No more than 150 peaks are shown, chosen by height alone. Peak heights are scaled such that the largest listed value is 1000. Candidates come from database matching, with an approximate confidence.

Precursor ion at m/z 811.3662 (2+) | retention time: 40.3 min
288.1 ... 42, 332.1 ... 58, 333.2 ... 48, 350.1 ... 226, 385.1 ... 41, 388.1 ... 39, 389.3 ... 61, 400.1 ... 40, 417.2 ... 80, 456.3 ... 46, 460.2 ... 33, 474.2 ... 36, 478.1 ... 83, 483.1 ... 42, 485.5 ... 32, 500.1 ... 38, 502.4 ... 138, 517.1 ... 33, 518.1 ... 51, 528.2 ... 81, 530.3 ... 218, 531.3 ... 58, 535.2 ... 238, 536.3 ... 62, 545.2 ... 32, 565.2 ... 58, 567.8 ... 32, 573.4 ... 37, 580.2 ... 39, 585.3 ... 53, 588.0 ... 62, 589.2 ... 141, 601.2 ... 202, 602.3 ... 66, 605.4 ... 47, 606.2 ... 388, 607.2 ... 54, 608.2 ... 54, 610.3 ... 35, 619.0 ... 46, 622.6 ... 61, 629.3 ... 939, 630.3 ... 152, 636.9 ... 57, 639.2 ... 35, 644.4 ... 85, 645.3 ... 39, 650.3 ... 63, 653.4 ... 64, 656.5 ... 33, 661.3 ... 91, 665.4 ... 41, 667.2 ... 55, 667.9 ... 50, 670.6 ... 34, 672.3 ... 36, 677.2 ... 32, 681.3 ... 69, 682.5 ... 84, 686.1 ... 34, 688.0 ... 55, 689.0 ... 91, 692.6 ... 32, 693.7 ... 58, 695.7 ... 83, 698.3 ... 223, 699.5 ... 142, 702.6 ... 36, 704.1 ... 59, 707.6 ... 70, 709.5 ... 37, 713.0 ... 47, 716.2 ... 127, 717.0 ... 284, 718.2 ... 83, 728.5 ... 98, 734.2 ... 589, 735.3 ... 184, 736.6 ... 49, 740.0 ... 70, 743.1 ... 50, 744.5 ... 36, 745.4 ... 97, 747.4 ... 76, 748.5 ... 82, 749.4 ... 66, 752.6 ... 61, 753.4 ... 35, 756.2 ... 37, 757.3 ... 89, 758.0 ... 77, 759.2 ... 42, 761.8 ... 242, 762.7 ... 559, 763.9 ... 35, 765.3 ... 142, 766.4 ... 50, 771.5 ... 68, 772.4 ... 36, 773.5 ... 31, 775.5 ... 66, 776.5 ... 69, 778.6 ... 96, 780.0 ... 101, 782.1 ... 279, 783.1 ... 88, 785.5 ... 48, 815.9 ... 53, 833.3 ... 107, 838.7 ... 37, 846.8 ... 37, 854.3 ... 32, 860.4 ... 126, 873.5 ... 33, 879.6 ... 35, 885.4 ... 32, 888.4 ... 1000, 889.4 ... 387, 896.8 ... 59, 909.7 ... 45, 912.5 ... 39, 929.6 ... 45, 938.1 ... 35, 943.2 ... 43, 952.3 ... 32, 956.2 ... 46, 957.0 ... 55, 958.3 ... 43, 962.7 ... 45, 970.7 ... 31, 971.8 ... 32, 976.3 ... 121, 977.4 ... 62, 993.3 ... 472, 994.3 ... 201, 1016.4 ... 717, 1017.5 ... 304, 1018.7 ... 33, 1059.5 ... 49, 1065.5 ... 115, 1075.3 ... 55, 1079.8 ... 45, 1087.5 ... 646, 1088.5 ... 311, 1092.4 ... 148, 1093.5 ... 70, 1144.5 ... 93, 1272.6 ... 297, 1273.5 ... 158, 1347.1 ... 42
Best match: MREIVC[+57.0215]VQAGQC[+57.0215]GN
ID confidence: 0.99
Molecular formula: C63H108N22O22S3
Error: +0.5 ppm
Bond coverage: 11 of 13
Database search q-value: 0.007
Cleavage: one end was not made by the enzyme
Residues the ladder does not order: M1-R2, C12-G13
Peaks accounted for: b2 (288.1), y3 (350.1), b3-NH3 (400.1), b3 (417.2), y4 (478.1), y5-H2O (517.1), y5-NH3 (518.1), b4 (530.3), b4 M+1 (531.3), y5 (535.2), y5 M+1 (536.3), y6-NH3 (589.2), y6 (606.2), y6 M+1 (607.2), b5 (629.3), b5 M+1 (630.3), y7 (734.2), y7 M+1 (735.3), b13++ (745.4), y8 (833.3), a7 (860.4), b7 (888.4), b7 M+1 (889.4), y9 (993.3), y9 M+1 (994.3), b8 (1016.4), b8 M+1 (1017.5), y10-NH3 (1075.3), b9 (1087.5), b9 M+1 (1088.5), y10 (1092.4), y10 M+1 (1093.5), b10 (1144.5), b11 (1272.6), b11 M+1 (1273.5)

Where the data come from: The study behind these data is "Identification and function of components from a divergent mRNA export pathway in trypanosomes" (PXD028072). The specimen is from Trypanosoma cruzi Dm28c. Recorded for this sample: strain: Dm28c; genotype: wild type. The digesting enzyme was trypsin. The instrument was LTQ Orbitrap XL ETD. Low-resolution MS/MS; allow 0.5 m/z on fragment masses.